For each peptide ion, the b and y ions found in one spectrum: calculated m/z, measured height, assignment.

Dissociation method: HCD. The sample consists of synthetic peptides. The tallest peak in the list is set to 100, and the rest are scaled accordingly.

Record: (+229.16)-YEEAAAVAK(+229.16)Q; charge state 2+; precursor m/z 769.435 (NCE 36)
864.430:100.0% b6,696.400:88.0% b9++,793.393:77.0% b5,
651.319:75.0% b3,575.371:73.0% y3,963.498:72.0% b7,
722.356:70.0% b4,522.276:59.0% b2,393.234:54.0% b1,
504.334:52.0% y2,674.440:44.0% y4,745.477:42.0% y5,
816.514:38.0% y6,887.551:36.0% y7,1034.536:36.0% b8,
1145.636:25.0% y9,1016.594:24.0% y8

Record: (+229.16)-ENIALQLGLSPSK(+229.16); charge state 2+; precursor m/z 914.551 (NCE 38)
560.361:100.0% y3,657.377:80.0% b4,647.393:59.0% y4,
473.256:56.0% b2,586.340:54.0% b3,898.520:50.0% b6,
817.498:49.0% y6,770.461:45.0% b5,376.276:31.0% y1,
359.213:29.0% b1,930.582:26.0% y7,1011.604:19.0% b7,
1068.625:17.0% b8,1058.641:14.0% y8,760.477:11.0% y5,
1171.725:10.0% y9,1181.709:10.0% b9,1242.762:10.0% y10,
1268.741:10.0% b10,463.308:6.0% y2,1469.889:2.0% y12,
1355.846:1.0% y11

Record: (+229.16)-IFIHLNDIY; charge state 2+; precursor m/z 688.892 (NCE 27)
541.813:100.0% b7++,598.355:37.0% b8++,484.300:11.0% b6++,
740.466:9.0% b4,370.736:7.0% b4++,603.407:7.0% b3,
853.550:5.0% b5,427.279:4.0% b5++,490.323:2.0% b2,
774.378:2.0% y6,295.165:1.0% y2,1082.620:1.0% b7